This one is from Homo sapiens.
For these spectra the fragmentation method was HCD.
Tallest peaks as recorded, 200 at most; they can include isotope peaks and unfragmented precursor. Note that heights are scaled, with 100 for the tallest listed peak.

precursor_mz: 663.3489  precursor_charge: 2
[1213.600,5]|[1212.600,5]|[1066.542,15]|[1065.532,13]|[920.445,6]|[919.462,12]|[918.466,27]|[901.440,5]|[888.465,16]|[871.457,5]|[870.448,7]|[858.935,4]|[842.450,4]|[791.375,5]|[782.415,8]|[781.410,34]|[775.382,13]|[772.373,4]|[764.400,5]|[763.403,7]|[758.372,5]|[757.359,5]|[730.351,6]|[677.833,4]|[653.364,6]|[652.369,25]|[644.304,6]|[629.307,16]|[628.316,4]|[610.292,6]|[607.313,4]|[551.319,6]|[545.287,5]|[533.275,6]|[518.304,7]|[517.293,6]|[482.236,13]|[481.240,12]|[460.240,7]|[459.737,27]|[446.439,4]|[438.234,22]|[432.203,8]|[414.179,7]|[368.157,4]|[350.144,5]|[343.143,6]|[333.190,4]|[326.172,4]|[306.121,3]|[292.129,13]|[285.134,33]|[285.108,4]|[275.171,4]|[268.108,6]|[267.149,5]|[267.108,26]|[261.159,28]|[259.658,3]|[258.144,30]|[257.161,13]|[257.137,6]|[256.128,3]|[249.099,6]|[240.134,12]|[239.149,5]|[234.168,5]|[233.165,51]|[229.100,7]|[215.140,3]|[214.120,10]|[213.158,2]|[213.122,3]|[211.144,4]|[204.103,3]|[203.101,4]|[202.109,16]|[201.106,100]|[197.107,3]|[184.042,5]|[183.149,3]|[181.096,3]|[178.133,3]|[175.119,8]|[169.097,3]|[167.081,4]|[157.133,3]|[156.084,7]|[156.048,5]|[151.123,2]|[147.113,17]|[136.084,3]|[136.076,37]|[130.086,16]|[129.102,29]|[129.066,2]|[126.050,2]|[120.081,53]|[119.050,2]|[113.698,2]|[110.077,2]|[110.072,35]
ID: IFFHETLYQK (very strong)
Calculated mass: 1324.6816 Da
Precursor error: +1.3 ppm
Intensity explained: 66%
Backbone bonds with an ion: 9 of 9
From protein: Fructose-bisphosphate aldolase C (ALDOC, P09972)
Residues: 78-87
Species: Homo sapiens
Neutral mass: 1324.683 Da
Fragment assignments: 147.113 is y1 +K, 275.171 is y2 +Q, 438.234 is y3 +Y, 551.319 is y4 +L, 652.369 is y5 +T, 781.410 is y6 +E, 918.466 is y7 +H, 459.737 is y7^2, 1065.532 is y8 +F, 533.275 is y8^2, 1212.600 is y9 +F, 261.159 is b2 +IF, 545.287 is b4 +FH, 775.382 is b6 +ET, 888.465 is b7 +L, 129.102 is y1-H2O, 130.086 is y1-NH3, 257.161 is y2-H2O, 258.144 is y2-NH3, 763.403 is y6-H2O, 901.440 is y7-NH3, 757.359 is b6-H2O, 870.448 is b7-H2O, 233.165 is a2, 517.293 is a4, 215.140 is TL internal, 249.099 is HE-H2O internal, 257.137 is FH-CO internal, 267.108 is HE internal, 285.134 is FH internal, 292.129 is YQ internal, 350.144 is HET-H2O internal, 368.157 is HET internal, 414.179 is FHE internal, 432.203 is FFH internal, 481.240 is HETL internal, 110.072 is imm(H), 120.081 is imm(F), 136.076 is imm(Y), 234.168 is a2 isotope, 460.240 is y7^2 isotope, 764.400 is y6-H2O isotope, 782.415 is y6 isotope, 871.457 is b7-H2O isotope, 919.462 is y7 isotope, 1066.542 is y8 isotope, 1213.600 is y9 isotope